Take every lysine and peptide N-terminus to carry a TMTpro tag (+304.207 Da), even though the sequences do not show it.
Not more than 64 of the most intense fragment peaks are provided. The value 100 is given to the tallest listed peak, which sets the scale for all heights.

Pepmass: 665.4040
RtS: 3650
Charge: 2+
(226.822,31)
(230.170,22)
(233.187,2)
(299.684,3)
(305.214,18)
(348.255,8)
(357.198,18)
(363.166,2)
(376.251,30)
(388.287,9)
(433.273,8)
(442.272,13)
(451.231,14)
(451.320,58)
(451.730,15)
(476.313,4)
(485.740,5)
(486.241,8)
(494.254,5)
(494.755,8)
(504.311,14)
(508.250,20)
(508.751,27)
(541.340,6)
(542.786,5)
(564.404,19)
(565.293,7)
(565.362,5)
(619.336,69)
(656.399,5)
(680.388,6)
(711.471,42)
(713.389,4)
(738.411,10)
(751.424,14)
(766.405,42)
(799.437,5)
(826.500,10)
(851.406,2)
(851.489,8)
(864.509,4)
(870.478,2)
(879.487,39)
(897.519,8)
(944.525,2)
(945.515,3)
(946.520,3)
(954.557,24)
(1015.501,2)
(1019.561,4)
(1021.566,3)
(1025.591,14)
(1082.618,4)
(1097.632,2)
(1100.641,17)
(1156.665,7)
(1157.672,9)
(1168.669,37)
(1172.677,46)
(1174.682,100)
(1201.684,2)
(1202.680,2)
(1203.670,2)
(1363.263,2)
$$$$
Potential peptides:
#1 AGADFIK (almost certain)
Formula: C49[13C]14H102N10[15N]4O16
Precursor mass error: -1.1 ppm
Intensity explained: 43%
Cleavages seen: 6 of 6
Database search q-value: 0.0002
Precursor neutral mass: 1328.793 Da
Order taken from the database: none
Fragment matches:
305.21 whole tag
348.26 a1
376.25 b1
433.27 b2
451.32 y1
476.31 a3
504.31 b3
564.40 y2
619.34 b4
656.40 prec-H2O²⁺
711.47 y3
738.41 a5
766.41 b5
826.50 y4
851.49 a6
879.49 b6
954.56 y6
Looks chimeric with: HVGDMGNLIADNK/3 at m/z 664.70, with b2 541.34, y2 565.36, y3 680.39, b4 713.39, y4 751.42, y5 864.51, b7 1015.50

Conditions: The proteins had been digested by trypsin. Data acquired on Orbitrap Fusion Lumos.